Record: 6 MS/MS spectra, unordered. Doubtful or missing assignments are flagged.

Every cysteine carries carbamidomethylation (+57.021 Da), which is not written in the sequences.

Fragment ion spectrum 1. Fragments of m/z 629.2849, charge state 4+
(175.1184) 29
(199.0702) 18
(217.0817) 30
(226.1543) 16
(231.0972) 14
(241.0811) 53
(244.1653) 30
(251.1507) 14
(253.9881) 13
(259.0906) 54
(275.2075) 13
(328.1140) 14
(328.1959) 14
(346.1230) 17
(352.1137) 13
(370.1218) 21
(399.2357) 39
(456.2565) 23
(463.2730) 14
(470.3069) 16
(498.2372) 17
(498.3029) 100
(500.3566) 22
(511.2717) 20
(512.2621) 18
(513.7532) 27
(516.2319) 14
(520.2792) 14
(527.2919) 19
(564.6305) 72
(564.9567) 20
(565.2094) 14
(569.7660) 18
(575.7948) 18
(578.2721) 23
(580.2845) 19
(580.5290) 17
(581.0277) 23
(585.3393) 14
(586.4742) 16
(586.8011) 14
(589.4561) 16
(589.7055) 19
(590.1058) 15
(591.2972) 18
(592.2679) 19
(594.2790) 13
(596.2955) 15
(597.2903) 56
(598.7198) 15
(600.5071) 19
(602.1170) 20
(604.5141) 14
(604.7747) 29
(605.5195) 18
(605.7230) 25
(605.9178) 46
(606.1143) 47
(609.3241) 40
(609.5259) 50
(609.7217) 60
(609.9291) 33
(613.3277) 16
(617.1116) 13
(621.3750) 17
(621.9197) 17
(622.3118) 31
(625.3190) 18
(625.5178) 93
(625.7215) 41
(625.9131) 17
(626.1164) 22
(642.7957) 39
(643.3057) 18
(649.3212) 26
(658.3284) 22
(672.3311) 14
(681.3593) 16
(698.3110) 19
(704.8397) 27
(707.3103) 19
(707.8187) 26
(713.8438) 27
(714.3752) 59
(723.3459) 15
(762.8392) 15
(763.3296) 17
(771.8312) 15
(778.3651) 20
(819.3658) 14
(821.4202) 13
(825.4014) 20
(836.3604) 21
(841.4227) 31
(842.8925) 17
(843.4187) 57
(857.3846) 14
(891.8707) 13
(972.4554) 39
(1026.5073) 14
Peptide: KAQAVSEEEEEEEGQSSS[Phospho]PKKK
Match confidence: 0.65
Other contenders: KAQAVSEEEEEEEGQSS[Phospho]SPKKK [0.15]; KAQAVSEEEEEEEGQS[Phospho]SSPKKK [0.15]
From protein: ATP-dependent RNA helicase DDX24 (Ddx24, Q9ESV0)
Fragment ions for the leading candidate: y2 275.21 | internal SEE-H2O 328.11 | b3 328.20 | internal SEE 346.12 | b4 399.24 | a5 470.31 | b5 498.30 | y4 500.36 | y9(2+) 513.75 | y10-NH3(2+) 569.77 | y10(2+) 578.27 | b6 585.34 | y11(2+) 642.80 | y11(2+) iso1 643.31 | y12-H3PO4(2+) 658.33 | y12-H2O(2+) 698.31 | y12(2+) 707.31 | y12(2+) iso1 707.82 | b7 714.38 | y13-H2O(2+) 762.84 | y13-NH3(2+) 763.33 | y13(2+) 771.83 | b8-H2O 825.40 | y14(2+) 836.36 | y7 841.42 | b8 843.42 | y15-H2O(2+) 891.87 | b9 972.46 | y9 1026.51

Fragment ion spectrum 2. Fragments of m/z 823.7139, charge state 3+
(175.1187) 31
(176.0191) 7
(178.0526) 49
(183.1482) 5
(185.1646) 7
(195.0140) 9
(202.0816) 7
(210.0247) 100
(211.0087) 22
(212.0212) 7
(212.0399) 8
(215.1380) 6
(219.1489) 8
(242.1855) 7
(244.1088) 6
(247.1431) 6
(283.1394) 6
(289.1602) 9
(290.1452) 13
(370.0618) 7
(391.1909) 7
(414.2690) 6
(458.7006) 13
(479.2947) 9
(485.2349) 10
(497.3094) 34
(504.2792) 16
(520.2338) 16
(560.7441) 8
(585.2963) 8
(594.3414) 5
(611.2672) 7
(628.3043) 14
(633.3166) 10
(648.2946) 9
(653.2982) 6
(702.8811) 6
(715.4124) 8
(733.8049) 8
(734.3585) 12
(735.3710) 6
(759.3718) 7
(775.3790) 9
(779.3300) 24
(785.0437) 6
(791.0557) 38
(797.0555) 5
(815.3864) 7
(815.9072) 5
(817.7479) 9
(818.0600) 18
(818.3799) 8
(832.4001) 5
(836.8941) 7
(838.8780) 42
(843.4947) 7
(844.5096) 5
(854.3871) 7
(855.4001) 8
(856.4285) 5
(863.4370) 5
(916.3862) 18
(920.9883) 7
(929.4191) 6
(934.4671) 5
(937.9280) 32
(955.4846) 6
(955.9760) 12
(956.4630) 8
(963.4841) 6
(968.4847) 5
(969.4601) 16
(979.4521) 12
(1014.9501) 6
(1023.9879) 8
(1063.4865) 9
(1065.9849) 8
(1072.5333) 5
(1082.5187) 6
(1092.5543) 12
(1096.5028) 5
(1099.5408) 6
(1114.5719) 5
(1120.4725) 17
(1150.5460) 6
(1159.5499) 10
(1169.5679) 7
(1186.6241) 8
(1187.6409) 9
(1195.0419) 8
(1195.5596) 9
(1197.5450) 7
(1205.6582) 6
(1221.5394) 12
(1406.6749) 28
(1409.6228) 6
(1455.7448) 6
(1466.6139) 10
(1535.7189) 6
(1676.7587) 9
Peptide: KLTAT[Phospho]PTPLGGMTGFHMQTEDR
Match confidence: 0.95
Other contenders: none
Theoretical neutral mass: 2468.1229 Da | Mass error: -1.2 ppm | From protein: Splicing factor 3B subunit 1 (Sf3b1, Q99NB9)
Fragment ions: y1 175.12 | internal LT 215.14 | b2 242.19 | y2 290.15 | b4 414.27 | y7(2+) 458.70 | b5-H3PO4 497.31 | y4 520.23 | y9(2+) 560.74 | y10(2+) 611.27 | y5 648.29 | y13(2+) 733.80 | b7-H2O 775.38 | y6 779.33 | parent-H3PO4(3+) 791.06 | b16-H2O(2+) 836.89 | y15(2+) 838.88 | y7 916.39 | y17-NH3(2+) 929.42 | y17(2+) 937.93 | y18-H3PO4(2+) 979.45 | b11-H2O 1099.54 | y9 1120.47 | y10 1221.54 | b14 1406.67 | y13 1466.61 | b15-H2O 1535.72 | y15 1676.76

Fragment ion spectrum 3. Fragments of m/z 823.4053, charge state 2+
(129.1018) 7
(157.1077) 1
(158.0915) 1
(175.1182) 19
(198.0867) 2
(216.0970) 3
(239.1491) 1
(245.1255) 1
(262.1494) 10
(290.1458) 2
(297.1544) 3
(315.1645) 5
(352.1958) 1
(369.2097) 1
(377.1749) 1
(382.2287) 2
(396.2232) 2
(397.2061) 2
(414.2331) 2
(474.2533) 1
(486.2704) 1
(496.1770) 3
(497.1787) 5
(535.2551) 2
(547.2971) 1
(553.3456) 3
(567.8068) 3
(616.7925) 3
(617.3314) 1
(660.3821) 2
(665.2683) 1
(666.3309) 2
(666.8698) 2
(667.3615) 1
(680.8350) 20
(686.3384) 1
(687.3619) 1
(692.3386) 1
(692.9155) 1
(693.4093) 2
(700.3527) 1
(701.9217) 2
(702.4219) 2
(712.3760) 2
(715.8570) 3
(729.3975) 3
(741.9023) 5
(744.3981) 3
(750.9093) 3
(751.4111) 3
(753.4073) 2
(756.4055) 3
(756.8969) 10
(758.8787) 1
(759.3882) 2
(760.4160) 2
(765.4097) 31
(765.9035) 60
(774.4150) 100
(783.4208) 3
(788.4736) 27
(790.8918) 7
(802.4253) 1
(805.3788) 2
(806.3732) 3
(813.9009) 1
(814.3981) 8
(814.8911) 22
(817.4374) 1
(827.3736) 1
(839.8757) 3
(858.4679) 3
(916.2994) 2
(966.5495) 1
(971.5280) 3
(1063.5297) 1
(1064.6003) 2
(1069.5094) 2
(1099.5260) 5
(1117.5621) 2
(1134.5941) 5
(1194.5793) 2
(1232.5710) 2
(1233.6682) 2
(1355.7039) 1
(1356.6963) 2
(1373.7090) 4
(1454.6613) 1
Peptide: QSVVYGGKS[Phospho]TIRDR
Match confidence: 0.90
Other contenders: QSVVYGGKST[Phospho]IRDR [0.10]
Theoretical neutral mass: 1644.7985 Da | Mass error: -1.5 ppm | From protein: U4/U6 small nuclear ribonucleoprotein Prp31 (Prpf31, Q8CCF0)
Fragment ions for the leading candidate: y1-H2O 157.11 | y1-NH3 158.09 | y1 175.12 | b2-H2O 198.09 | b2 216.10 | y2 290.15 | b3-H2O 297.15 | b3 315.16 | internal VYGG 377.17 | b4-H2O 396.22 | b4-NH3 397.21 | b4 414.23 | y9-H3PO4(2+) 486.27 | y9(2+) 535.26 | y10-H3PO4(2+) 567.81 | y10(2+) 616.79 | y11-H3PO4(2+) 617.33 | y5 660.38 | y11(2+) 666.33 | y12-H3PO4(2+) 666.87 | y12-H3PO4(2+) iso1 667.36 | b13-H3PO4(2+) 687.36 | y12(2+) 715.86 | y6-H3PO4 729.40 | parent-H3PO4(2+) 774.42 | parent-H2O(2+) 814.40 | parent-NH3(2+) 814.89 | y6 827.37 | y9-H3PO4 971.53 | y9 1069.51 | y10-H3PO4 1134.59 | y10 1232.57 | y11-H3PO4 1233.67 | b13-H3PO4 1373.71 | b13-NH3 1454.66

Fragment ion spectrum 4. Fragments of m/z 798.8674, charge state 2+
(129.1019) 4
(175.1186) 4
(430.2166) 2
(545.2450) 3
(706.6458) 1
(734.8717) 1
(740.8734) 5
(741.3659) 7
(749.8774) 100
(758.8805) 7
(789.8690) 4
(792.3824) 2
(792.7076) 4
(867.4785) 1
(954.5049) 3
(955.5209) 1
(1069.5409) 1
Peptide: unknown

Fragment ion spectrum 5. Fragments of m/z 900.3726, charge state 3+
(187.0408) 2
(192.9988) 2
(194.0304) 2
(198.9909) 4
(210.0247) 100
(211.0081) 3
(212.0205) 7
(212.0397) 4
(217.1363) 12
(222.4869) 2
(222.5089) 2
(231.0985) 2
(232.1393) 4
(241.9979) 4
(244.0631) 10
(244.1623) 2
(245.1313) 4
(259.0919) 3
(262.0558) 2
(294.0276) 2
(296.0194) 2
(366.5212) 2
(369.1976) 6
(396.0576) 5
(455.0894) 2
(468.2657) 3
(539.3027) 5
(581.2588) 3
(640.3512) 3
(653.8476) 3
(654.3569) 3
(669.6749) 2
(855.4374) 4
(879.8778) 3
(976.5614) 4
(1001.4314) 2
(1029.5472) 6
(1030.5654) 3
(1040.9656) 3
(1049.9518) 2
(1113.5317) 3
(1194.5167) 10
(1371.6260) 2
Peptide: IMEETS[Phospho]GIEEEEEEENTTAVHGR
Match confidence: 0.65
Other contenders: IMEET[Phospho]SGIEEEEEEENTTAVHGR [0.35]
From protein: Bromodomain adjacent to zinc finger domain protein 2A (Baz2a, Q91YE5)
Fragment ions for the leading candidate: a2 217.14 | y2 232.14 | b2 245.13 | y3 369.20 | y4 468.27 | y5 539.30 | y6 640.35 | y8 855.44 | y15(2+) 879.88 | y19-H3PO4(2+) 1049.95 | y10 1113.53

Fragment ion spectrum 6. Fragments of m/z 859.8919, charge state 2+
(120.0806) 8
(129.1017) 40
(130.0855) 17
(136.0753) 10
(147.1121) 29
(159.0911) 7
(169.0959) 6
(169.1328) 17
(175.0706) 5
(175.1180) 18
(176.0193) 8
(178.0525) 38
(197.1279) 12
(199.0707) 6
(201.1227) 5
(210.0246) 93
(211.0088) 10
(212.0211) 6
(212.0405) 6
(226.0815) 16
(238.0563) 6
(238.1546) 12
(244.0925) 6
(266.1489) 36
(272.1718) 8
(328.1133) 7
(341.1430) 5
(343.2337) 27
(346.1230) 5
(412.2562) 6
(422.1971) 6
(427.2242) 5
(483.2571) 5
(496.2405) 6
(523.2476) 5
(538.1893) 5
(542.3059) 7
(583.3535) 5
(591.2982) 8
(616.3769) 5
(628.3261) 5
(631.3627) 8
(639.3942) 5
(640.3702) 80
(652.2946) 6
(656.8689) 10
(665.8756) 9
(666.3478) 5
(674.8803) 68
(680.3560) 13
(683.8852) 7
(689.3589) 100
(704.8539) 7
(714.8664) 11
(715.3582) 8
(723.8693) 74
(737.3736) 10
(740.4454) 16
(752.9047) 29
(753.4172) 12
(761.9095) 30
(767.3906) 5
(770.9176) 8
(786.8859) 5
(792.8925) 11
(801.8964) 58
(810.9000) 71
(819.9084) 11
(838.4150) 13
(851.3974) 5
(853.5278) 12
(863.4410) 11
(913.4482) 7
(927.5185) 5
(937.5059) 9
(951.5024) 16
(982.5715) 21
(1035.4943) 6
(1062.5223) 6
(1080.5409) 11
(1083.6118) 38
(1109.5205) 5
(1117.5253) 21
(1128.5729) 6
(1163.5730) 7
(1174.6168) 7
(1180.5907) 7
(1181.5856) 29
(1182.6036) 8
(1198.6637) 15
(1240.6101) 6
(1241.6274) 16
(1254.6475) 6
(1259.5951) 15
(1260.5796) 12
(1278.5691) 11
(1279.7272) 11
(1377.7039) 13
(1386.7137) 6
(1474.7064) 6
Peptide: SSS[Phospho]PVTELTARS[Phospho]PVK
Match confidence: 0.95
Other contenders: none
Theoretical neutral mass: 1717.7689 Da | Mass error: +0.2 ppm | From protein: Serine/arginine repetitive matrix protein 2 (Srrm2, Q8BTI8)
Fragment ions: y1-H2O 129.10 | y1-NH3 130.09 | y1 147.11 | internal PV-CO 169.13 | b2 175.07 | internal PV 197.13 | internal VT 201.12 | b3-H3PO4 244.09 | b4-H3PO4 341.14 | y3 343.23 | y4-H3PO4 412.26 | internal PVTE 427.22 | b5 538.19 | y10-H3PO4(2+) 542.31 | y10(2+) 591.30 | y6-H3PO4 639.39 | y12-H3PO4(2+) 640.37 | y12-H2O(2+) 680.36 | y12(2+) 689.36 | y13-H3PO4(2+) 723.87 | y6 737.37 | y7-H3PO4 740.45 | y14-H3PO4(2+) 767.39 | parent-H3PO4(2+) 810.90 | y7 838.42 | y8-H3PO4 853.53 | y8 951.50 | y9-H3PO4 982.57 | y9-H2O 1062.52 | y9 1080.54 | y10-H3PO4 1083.61 | y10-H2O 1163.57 | y10 1181.59 | y10 iso1 1182.60 | b12-H3PO4 1278.57 | y12-H3PO4 1279.73 | y12 1377.70 | b14-H3PO4 1474.71

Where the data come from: Sample origin: Mus musculus. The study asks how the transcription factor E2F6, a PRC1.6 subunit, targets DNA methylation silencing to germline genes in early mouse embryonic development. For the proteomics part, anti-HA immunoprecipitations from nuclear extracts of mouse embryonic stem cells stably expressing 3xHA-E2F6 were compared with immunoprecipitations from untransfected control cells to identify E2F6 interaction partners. The spectra were recorded on Q Exactive Plus.